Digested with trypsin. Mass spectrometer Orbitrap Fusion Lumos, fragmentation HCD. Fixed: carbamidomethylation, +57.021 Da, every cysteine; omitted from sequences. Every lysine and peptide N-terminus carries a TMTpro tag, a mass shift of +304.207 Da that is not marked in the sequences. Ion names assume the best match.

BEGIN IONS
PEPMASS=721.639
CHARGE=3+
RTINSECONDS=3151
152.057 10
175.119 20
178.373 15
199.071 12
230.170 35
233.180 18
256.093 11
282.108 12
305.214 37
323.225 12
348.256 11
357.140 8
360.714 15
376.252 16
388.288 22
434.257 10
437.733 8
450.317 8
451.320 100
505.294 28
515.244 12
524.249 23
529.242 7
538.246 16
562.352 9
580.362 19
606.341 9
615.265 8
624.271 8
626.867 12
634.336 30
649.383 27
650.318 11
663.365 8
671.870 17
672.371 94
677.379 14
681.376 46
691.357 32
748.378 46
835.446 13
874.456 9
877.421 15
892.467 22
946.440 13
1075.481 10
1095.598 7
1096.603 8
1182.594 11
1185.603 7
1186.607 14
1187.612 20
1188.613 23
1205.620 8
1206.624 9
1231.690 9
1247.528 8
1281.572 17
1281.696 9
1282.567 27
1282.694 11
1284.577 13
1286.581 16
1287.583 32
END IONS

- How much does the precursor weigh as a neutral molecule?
  2161.895 Da, the result of (m/z minus 1.00728) times 3.

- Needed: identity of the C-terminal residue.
  Lysine (K).

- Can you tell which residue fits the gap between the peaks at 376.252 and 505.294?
  The match is glutamate (E): gap 129.042, residue mass 129.043.

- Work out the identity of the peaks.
  - 451.32: y1 +K
- 580.36: y2 +E
- 376.25: b1 +A
- 505.29: b2 +E
- 634.34: b3 +E
- 691.36: b4 +G
- 748.38: b5 +G
- 877.42: b6 +E
- 562.35: y2-H2O
- 649.38: y3-H3PO4
- 360.71: y4-H3PO4++
- 835.45: y5-H3PO4
- 892.47: y6-H3PO4
- 946.44: b7-H3PO4
- 1075.48: b8-H3PO4
- 1247.53: b10-H3PO4
- 348.26: a1
- 606.34: a3
- 663.37: a4
- 305.21: whole tag

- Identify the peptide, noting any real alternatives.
  AEEGGES(+79.97)EGDAS(+79.97)EK
Confidence in the match: 99%
Other possibilities: none close

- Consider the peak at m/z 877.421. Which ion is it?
  The ion b6 gives the peak at m/z 877.421; it corresponds to the first 6 residues (AEEGGE), charge 1+.

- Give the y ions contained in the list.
  y1 and y2.

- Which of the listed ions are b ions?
  b1, b2, b3, b4, b5 and b6.